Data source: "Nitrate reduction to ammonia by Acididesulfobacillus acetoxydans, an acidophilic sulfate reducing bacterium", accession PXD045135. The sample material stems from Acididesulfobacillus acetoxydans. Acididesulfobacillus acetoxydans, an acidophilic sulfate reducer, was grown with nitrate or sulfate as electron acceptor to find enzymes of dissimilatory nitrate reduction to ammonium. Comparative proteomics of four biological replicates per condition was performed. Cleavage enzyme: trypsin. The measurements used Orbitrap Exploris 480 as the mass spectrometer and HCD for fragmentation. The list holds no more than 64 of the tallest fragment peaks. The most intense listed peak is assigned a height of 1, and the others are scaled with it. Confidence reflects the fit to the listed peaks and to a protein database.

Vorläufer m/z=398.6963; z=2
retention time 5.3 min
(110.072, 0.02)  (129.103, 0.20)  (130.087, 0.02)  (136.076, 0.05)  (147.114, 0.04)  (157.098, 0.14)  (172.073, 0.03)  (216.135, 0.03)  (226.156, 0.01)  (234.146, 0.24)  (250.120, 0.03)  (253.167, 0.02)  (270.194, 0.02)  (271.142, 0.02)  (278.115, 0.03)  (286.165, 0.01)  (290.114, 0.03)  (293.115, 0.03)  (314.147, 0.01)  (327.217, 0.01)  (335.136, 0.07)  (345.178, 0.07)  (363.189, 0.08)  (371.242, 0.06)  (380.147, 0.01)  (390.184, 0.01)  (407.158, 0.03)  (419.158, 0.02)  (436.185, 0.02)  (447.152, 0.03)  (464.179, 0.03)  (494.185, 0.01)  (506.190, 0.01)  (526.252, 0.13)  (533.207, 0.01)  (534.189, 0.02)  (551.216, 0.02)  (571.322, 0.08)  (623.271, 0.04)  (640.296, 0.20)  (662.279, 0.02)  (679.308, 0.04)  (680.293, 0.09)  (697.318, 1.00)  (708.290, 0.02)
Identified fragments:
147.114 y_1
234.146 y_2
363.189 y_3
526.252 y_4
640.296 y_5
697.318 y_6
157.098 b_2
271.142 b_3
130.087 y_1-NH3
216.135 y_2-H2O
345.178 y_3-H2O
623.271 y_5-NH3
679.308 y_6-H2O
680.293 y_6-NH3
129.103 a_2
390.184 precursor-NH3++
172.073 int(GN)
250.120 int(NY-CO)
278.115 int(NY)
293.115 int(YE)
335.136 int(GNY)
380.147 int(YES)
407.158 int(NYE)
464.179 int(GNYE)
136.076 immonium Y
Interpretation: VGNYESK
Match probability: 99%
Close rivals: none found
PTMs: none | Error: +2.2 ppm | Share of listed intensity explained: 86% | Backbone bonds with an ion: 6 of 6 | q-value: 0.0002 | Protein: Prokaryotic membrane lipoprotein lipid attachment site profile (DEACI_0900, A0A8S0X0P2) | Protein positions: 86-92 | Stretches of unproven order: none